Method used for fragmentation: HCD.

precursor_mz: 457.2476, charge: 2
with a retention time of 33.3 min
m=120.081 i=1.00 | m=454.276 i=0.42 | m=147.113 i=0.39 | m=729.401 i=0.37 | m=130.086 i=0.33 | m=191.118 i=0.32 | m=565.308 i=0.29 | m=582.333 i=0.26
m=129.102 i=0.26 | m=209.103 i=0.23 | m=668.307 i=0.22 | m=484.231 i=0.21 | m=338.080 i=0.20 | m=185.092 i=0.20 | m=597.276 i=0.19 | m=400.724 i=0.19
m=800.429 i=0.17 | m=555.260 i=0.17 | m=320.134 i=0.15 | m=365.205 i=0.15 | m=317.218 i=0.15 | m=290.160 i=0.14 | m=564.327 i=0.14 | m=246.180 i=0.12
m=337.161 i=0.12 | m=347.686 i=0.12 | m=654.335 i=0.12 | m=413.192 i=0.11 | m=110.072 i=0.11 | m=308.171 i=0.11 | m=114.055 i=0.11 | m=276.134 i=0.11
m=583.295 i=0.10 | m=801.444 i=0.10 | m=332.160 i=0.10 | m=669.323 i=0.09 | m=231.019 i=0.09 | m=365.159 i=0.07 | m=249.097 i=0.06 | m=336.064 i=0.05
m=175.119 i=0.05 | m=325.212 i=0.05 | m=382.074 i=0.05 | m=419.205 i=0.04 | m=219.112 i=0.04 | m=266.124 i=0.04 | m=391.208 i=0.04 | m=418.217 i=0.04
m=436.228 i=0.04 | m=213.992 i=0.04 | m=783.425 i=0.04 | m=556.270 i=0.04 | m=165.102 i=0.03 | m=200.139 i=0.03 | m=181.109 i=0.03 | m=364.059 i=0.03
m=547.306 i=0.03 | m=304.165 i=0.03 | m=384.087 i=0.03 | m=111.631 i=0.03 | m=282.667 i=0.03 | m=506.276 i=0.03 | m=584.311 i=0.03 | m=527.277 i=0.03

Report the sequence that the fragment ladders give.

For precursor m/z 457.2476 and charge 2+: neutral mass 912.481 Da.

y series | from C-terminus | start H2O + H+ (19.018):
y1 147.113: +128.095 = K
y2 246.180: +99.067 = V
y3 317.218: +71.038 = A
y4 454.276: +137.058 = H
y5 582.333: +128.057 = Q
y6 729.401: +147.068 = F
Final y -> MH+: 184.09 = possibly P + S (order not shown)

Beginning at a proton (1.007), read the b ions from the N-terminus:
b1 114.055: +113.048 = A with the terminal +42.01
b2 185.092: +71.037 = A
b3 332.160: +147.068 = F
b5 597.276: +265.116 = possibly H + Q (order not shown)
b6 668.307: +71.031 = A
From the final b ion to the full peptide (MH+, water subtracted): 227.17 = possibly K + V (order not shown)

Sequence matched: (+42.01)-AAFQHAVK (theoretical mass 912.482 Da).

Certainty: firm, 99%
Matched peaks: {"Imm-H": 110.072, "b1": 114.055, "Imm-F": 120.081, "y1-H2O": 129.102, "y1-NH3": 130.086, "y1": 147.113, "HA-CO internal": 181.109, "b2": 185.092, "AF-CO internal": 191.118, "HA internal": 209.103, "AF internal": 219.112, "y2": 246.180, "QH internal": 266.124, "FQ internal": 276.134, "a3": 304.165, "HAV internal": 308.171, "y3": 317.218, "b3": 332.160, "QHA internal": 337.161, "y6^2": 365.205, "y7^2": 400.724, "FQH internal": 413.192, "QHAV internal": 436.228, "y4": 454.276, "AFQH internal": 484.231, "y5-NH3": 565.308, "y5": 582.333, "b5": 597.276, "b6": 668.307, "y6": 729.401}